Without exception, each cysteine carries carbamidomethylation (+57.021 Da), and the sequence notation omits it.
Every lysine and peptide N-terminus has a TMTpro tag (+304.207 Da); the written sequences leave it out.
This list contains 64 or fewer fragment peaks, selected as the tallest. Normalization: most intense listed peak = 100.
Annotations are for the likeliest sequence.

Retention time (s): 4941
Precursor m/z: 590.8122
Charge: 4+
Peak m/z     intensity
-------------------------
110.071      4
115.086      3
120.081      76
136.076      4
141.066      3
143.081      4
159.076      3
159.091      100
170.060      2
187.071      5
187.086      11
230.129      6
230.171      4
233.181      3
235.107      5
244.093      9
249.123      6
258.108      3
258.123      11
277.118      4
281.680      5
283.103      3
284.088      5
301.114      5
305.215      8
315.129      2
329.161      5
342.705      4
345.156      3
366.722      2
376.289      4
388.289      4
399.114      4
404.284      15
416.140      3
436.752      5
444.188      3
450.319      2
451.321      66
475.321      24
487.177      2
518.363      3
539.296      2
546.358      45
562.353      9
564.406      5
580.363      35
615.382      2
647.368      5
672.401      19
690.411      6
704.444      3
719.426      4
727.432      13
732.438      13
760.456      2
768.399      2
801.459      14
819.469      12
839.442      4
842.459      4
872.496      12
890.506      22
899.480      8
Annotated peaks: 451.32: y1 +K, 580.36: y2 +E, 727.43: y3 +F, 842.46: y4 +D, 899.48: y5 +G, 404.28: b1 +V, 475.32: b2 +A, 546.36: b3 +A, 732.44: b4 +W, 819.47: b5 +S, 890.51: b6 +A, 562.35: y2-H2O, 281.68: y2-H2O++, 801.46: b5-H2O, 872.50: b6-H2O, 376.29: a1, 518.36: a3, 704.44: a4, 115.09: internal AA-CO, 141.07: internal SA-H2O, 143.08: internal AA, 159.08: internal SA, 187.07: internal AD, 230.13: internal AW-CO, 244.09: internal DQ, 249.12: internal FE-CO, 258.11: internal AAD, 258.12: internal AW, 277.12: internal FE, 301.11: internal DQG, 315.13: internal ADQ, 329.16: internal AAW, 345.16: internal AWS, 416.14: internal DQGD, 444.19: internal WAAD, 120.08: imm(F), 159.09: imm(W), 305.22: cleaved tag
Match: VAAWSAWAADQGDFEK (confidence 99%)
PTMs: only the fixed ones
Elemental formula: C96[13C]14H160N22[15N]4O31
Mass error: +4.4 ppm
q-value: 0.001
Source protein: Epidermal growth factor receptor kinase substrate 8 (EPS8, Q12929)
Residues: 233-248
Taxon: Homo sapiens
Measured neutral mass: 2359.220 Da
Stretches of unproven order: W7-Q11

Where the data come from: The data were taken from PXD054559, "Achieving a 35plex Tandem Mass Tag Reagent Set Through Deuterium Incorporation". The sample under study is from Homo sapiens. The proteins underwent trypsin digestion. Ion dissociation was performed by HCD.